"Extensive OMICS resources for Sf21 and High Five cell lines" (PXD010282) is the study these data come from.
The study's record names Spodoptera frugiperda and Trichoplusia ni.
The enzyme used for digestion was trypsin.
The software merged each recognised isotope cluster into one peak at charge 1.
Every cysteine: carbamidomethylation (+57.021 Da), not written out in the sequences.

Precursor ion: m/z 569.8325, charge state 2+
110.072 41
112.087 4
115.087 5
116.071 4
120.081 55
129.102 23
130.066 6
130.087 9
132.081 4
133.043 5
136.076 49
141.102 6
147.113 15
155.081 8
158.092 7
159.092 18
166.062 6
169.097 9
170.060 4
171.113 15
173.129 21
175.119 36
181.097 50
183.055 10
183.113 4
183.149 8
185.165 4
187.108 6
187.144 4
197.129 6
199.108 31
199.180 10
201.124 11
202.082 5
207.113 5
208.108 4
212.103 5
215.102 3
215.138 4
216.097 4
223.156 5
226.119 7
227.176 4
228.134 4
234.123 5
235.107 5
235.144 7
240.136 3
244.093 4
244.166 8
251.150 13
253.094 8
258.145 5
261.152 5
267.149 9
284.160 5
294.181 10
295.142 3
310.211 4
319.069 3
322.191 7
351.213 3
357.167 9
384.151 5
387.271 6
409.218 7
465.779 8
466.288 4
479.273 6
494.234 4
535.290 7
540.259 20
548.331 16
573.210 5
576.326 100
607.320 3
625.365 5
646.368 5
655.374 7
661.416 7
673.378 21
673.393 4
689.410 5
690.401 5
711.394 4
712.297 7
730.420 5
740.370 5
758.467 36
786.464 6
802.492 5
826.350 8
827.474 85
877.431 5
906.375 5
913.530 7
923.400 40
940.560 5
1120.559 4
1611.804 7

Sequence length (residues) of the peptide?
Length: 11 residues.

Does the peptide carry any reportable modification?
Nope.

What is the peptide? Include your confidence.
PTIPGLTNVAR [firm]

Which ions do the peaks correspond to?
immonium R-NH3 (112.087), y1-NH3+ (158.092), a2+ (171.113), y1+ (175.119), b2-H2O+ (181.097), b2+ (199.108), b3-H2O+ (294.181), y6+ (673.393), y7+ (730.420), y8+ (827.474), y9+ (940.560)

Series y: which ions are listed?
y1, y6, y7, y8 and y9.

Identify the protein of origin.
Nuclear pore complex protein Nup214 (LOC118264359, A0A9R0E7Z1, Spodoptera frugiperda), residues 880 to 890 (not unique: other genes encoding it, 1).

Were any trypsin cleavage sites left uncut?
None present.

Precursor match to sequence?
The theoretical m/z is 569.8326, which gives an error of -0.1 ppm.